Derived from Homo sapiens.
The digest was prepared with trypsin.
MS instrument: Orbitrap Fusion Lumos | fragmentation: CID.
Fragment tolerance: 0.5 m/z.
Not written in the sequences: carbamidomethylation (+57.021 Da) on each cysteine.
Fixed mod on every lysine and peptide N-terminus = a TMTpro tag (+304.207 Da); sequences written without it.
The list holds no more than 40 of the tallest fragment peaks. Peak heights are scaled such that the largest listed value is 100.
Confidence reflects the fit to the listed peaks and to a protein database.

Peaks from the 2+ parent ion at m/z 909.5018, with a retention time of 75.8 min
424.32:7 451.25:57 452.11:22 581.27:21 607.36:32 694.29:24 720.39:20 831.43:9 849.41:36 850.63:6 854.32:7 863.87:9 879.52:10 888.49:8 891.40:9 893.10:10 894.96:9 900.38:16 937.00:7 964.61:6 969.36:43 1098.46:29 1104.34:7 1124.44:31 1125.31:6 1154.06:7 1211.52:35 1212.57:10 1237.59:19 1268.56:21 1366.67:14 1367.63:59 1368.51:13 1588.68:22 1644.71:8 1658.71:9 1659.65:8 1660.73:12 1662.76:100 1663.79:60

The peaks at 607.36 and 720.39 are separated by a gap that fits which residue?
Measured gap 113.03 versus residue mass 113.08: a match to leucine or isoleucine (L/I).

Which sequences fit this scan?
1) FEICDELGVK (99%)

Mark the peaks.
b9: 1367.63
y1: 451.25
b5: 969.36
y5: 849.41
b7: 1211.52
y3: 607.36
y7: 1124.44
b6: 1098.46
b3: 694.29
y1 isotope: 452.11
b8: 1268.56
b2: 581.27
y4: 720.39
y8: 1237.59
p-H2O 2+: 900.38
y9: 1366.67
b9 isotope: 1368.51
b7 isotope: 1212.57
y5-H2O: 831.43
a1: 424.32
b4: 854.32
y7 isotope: 1125.31
y6: 964.61

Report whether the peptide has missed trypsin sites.
No missed sites.

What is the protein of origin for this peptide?
Heterogeneous nuclear ribonucleoprotein L (HNRNPL, P14866), residues 518 to 527.

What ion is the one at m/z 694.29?
The peak at m/z 694.29 is assigned to b3, which represents the first 3 residues (FEI), charge 1+.

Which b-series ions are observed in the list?
b2, b3, b4, b5, b6, b7, b8 and b9.